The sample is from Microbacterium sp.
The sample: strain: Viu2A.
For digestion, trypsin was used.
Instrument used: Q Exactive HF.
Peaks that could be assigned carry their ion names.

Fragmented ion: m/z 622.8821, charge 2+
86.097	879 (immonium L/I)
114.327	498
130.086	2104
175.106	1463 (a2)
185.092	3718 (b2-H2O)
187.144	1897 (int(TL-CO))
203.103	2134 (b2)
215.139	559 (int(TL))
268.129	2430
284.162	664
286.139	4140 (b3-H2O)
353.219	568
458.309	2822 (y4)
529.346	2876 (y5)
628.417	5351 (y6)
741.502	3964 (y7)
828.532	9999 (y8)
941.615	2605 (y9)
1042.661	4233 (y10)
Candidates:
  TTTLSIVAGLLR (prob. 99%)
Modified residues: none | Precursor error: -0.3 ppm | Intensity explained: 88% | Order taken from the database: G9-R12